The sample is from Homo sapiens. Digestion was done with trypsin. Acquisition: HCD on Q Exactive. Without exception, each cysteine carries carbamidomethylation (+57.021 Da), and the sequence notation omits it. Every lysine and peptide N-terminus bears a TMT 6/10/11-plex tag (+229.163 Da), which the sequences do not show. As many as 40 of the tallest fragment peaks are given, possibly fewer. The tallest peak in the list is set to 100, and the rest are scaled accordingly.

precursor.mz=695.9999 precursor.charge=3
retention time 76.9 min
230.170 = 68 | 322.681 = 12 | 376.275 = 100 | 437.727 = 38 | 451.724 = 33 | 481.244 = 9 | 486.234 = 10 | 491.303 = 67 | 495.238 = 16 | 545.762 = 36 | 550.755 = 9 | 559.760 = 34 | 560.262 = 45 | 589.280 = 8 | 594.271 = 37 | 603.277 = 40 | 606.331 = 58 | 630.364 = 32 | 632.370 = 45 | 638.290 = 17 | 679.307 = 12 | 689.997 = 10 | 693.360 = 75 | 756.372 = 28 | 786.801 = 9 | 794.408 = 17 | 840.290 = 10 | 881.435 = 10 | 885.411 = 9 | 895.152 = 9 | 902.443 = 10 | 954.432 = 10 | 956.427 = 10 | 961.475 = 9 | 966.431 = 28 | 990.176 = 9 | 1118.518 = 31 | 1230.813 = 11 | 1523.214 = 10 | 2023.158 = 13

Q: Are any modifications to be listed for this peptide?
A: None to report.

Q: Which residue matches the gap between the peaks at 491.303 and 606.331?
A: The match is aspartate (D): gap 115.028, residue mass 115.027.

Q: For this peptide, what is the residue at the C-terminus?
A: Lysine, written K.

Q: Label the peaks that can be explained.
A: 230.170 cleaved tag | 322.681 b3++ | 376.275 y1 | 451.724 b5++ | 486.234 b6-H2O++ | 491.303 y2 | 495.238 b6++ | 550.755 b7-H2O++ | 559.760 b7++ | 560.262 b7++ M+1 | 594.271 b8-H2O++ | 603.277 b8++ | 606.331 y3 | 689.997 p-H2O+++ | 693.360 y4 | 756.372 b4-NH3 | 794.408 y5 | 881.435 y6 | 885.411 b5-NH3 | 902.443 b5 | 1118.518 b7

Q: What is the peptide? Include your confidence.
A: REEEESESSTSDDK, very strong

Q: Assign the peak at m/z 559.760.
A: m/z 559.760 corresponds to b7++, i.e. the first 7 residues (REEEESE), charge 2+.